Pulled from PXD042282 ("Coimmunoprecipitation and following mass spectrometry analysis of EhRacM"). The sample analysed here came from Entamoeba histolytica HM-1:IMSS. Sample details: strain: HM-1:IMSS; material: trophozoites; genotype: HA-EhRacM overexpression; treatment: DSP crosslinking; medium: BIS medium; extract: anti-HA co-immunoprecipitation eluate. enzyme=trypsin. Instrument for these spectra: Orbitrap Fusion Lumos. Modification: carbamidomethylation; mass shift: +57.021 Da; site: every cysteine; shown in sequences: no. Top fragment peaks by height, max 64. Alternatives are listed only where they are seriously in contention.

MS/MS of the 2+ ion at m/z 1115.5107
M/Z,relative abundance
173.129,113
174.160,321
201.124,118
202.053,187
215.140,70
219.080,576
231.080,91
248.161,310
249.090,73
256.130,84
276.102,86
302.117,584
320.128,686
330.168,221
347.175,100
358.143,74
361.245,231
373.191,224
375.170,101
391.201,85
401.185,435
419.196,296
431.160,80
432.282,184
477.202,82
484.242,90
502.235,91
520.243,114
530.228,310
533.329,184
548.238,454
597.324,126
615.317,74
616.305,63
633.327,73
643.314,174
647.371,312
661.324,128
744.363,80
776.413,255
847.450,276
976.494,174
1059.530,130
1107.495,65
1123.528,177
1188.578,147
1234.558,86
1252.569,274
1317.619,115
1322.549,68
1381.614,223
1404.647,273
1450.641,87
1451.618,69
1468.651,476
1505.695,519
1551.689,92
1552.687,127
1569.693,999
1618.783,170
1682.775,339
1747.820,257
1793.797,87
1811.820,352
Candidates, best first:
- AM[+15.9949]TVEITSEEM[+15.9949]EAENTALTK: 99%
PTMs: oxidation on M2 and oxidation on M11; Molecular formula: C90H152N22O39S2; Calculated mass: 2229.0028 Da; Precursor error: +1.8 ppm; Explained intensity: 89%; Cleavages seen: 17 of 19; From protein: Filopodin, putative (EHI_080740, C4M9P2); Precursor neutral mass: 2229.007 Da; Order not fixed by the main ion series: A1-M2, T19-K20
Peak identities: y(2) 248.16, y(3) 361.25, y(4) 432.28, y(5) 533.33, y(6) 647.37, y(7) 776.41, y(8) 847.45, y(9) 976.49, y(10) 1123.53, y(11) 1252.57, y(12) 1381.61, y(13) 1468.65, y(14) 1569.69, y(15) 1682.78, y(16) 1811.82, b(2) 219.08, b(3) 320.13, b(4) 419.20, b(5) 548.24, b(6) 661.32, b(10) 1107.50, y(10)-CH4SO 1059.53, y(11)-CH4SO 1188.58, y(11)-H2O 1234.56, y(12)-CH4SO 1317.62, y(13)-CH4SO 1404.65, y(13)-H2O 1450.64, y(13)-NH3 1451.62, y(14)-CH4SO 1505.70, y(14)-H2O 1551.69, y(15)-CH4SO 1618.78, y(16)-CH4SO 1747.82, y(16)-H2O 1793.80, b(3)-CH4SO 256.13, b(3)-H2O 302.12, b(4)-H2O 401.19, b(5)-CH4SO 484.24, b(5)-H2O 530.23, b(6)-CH4SO 597.32, b(6)-H2O 643.31, b(7)-H2O 744.36, a(4) 391.20, a(5) 520.24, a(6) 633.33, internal TV-CO 173.13, internal TV 201.12, internal IT 215.14, internal M[+15.9949]T-H2O 231.08, internal M[+15.9949]T 249.09, internal TVE 330.17, internal M[+15.9949]TVE 477.20, y(14)-H2O iso1 1552.69